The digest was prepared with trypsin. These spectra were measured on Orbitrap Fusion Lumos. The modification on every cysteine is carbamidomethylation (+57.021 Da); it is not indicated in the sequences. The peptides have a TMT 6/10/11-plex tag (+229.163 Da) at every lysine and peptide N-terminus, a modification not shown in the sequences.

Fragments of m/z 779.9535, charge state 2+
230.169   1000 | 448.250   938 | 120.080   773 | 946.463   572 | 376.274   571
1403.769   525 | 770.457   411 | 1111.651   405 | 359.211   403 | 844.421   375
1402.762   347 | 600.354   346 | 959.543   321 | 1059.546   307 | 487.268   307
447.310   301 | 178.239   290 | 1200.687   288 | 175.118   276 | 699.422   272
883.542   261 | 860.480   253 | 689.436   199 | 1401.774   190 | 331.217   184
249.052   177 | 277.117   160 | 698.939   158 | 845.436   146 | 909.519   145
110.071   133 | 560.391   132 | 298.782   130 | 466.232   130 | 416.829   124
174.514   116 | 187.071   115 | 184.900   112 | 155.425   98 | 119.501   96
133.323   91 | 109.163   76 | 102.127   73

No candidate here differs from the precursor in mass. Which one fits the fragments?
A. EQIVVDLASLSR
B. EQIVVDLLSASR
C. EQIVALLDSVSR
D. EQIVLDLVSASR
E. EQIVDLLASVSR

Choice C (EQIVALLDSVSR). Ion matches (b and y): 8 for A, 8 for B, 12 for C, 8 for D and 10 for E.

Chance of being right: 99%
Annotated peaks:
175.118	y(1)
230.169	tag ion
331.217	a(1)
359.211	b(1)
448.250	y(4)
487.268	b(2)
600.354	b(3)
699.422	b(4)
770.457	b(5)
860.480	y(8)
883.542	b(6)
959.543	y(9)
1111.651	b(8)
1200.687	y(11)